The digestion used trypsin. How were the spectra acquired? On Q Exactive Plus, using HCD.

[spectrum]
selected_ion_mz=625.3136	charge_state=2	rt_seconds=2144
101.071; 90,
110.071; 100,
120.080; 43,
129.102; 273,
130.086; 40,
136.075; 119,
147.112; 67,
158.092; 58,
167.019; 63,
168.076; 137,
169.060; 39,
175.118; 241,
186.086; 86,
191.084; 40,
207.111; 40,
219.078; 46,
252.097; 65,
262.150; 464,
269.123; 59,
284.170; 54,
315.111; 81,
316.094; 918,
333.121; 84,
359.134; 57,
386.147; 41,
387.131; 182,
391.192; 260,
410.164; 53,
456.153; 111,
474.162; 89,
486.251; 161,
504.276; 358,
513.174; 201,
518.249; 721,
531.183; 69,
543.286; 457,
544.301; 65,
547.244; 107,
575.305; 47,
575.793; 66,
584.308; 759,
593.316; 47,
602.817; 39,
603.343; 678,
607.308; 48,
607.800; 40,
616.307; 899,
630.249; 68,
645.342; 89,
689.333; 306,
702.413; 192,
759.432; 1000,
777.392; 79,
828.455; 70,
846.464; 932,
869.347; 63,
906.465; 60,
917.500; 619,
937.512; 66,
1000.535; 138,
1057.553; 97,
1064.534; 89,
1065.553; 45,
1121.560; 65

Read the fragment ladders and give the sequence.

The precursor sits at m/z 625.3136 with charge 2+, so the neutral mass is 1248.613 Da.

From the C-terminus, the y series, with water plus one proton (19.018) as its origin:
y1 175.118: +156.100 = R
y2 262.150: +87.032 = S
y3 391.192: +129.042 = E
y4 504.276: +113.084 = L/I
y5 603.343: +99.067 = V
y6 702.413: +99.070 = V
y7 759.432: +57.019 = G
y8 846.464: +87.032 = S
y9 917.500: +71.036 = A
y10 1064.534: +147.034 = M(+15.99)
y11 1121.560: +57.026 = G
How far from the last y ion to MH+? 128.06 = Q

b series, read from the N-terminus, starting from a proton (1.007):
b2 186.086: +185.079 = possibly A + N, or G + Q (order not shown)
b3 333.121: +147.035 = M(+15.99)

Matched to QGM[+15.9949]ASGVVIESR, 1248.613 Da calc. Caveat: nothing in these steps tells L from I.

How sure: secure, 99%
Peak labels: a1 = 101.071, a2 = 158.092, b2-H2O = 168.076, b2-NH3 = 169.060, y1 = 175.118, b2 = 186.086, internal M[+15.9949]A-CO = 191.084, internal M[+15.9949]A = 219.078, y2 = 262.150, b3-CH4SO = 269.123, b3-H2O = 315.111, b3-NH3 = 316.094, b3 = 333.121, b4-H2O = 386.147, b4-NH3 = 387.131, y3 = 391.192, b5-NH3 = 474.162, y4 = 504.276, b6-NH3 = 531.183, prec-CH4SO²⁺ = 593.316, y5 = 603.343, prec-H2O²⁺ = 616.307, b7-NH3 = 630.249, y6 = 702.413, y7 = 759.432, y8-H2O = 828.455, y8 = 846.464, y9 = 917.500, y10-CH4SO = 1000.535, y11-CH4SO = 1057.553, y10 = 1064.534, y11 = 1121.560